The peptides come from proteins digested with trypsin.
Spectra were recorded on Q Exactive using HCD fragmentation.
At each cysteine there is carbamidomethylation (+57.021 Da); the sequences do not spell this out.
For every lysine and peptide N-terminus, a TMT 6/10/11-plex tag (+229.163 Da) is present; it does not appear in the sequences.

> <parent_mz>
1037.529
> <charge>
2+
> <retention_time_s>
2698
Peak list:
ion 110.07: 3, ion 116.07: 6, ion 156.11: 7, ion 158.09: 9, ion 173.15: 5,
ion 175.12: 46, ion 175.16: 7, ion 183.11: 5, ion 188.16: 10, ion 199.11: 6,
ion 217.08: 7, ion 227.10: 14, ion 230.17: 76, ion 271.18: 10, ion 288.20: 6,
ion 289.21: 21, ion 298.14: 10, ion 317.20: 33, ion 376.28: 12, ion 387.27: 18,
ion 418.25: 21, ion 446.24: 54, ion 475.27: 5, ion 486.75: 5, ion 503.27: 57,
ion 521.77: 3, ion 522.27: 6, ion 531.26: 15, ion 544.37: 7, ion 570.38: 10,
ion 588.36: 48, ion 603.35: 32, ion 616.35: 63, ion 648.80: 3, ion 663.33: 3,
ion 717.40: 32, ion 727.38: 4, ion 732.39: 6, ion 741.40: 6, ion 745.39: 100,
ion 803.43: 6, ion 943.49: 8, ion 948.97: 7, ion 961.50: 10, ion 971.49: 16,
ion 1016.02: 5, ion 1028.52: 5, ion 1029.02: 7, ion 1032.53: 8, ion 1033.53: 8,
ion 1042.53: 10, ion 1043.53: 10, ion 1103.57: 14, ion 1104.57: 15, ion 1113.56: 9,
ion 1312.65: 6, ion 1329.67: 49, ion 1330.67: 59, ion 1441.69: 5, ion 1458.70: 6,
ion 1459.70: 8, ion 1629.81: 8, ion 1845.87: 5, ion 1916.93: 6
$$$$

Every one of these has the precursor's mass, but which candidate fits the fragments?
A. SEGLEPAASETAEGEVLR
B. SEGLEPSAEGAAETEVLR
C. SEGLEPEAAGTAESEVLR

SEGLEPEAAGTAESEVLR, labeled C. In terms of matched b and y ions, the counts are 10 for A, 10 for B and 19 for C.

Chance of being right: 0.99
Peaks accounted for: 158.09 [y1-NH3] | 175.12 [y1] | 199.11 [internal EP-CO] | 217.08 [internal ES] | 227.10 [internal EP] | 230.17 [intact tag] | 271.18 [y2-NH3] | 288.20 [y2] | 289.21 [a1] | 298.14 [internal PEA] | 317.20 [b1] | 387.27 [y3] | 418.25 [a2] | 446.24 [b2] | 475.27 [a3] | 503.27 [b3] | 588.36 [a4] | 603.35 [y5] | 616.35 [b4] | 717.40 [a5] | 727.38 [b5-H2O] | 732.39 [y6] | 745.39 [b5] | 803.43 [y7] | 943.49 [y9-H2O] | 961.50 [y9] | 971.49 [b7] | 1028.52 [p-H2O++] | 1029.02 [p-NH3++] | 1032.53 [y10] | 1033.53 [y10 iso1] | 1042.53 [b8] | 1043.53 [b8 iso1] | 1103.57 [y11] | 1104.57 [y11 iso1] | 1113.56 [b9] | 1329.67 [y13] | 1330.67 [y13 iso1] | 1441.69 [y14-NH3] | 1458.70 [y14] | 1459.70 [y14 iso1]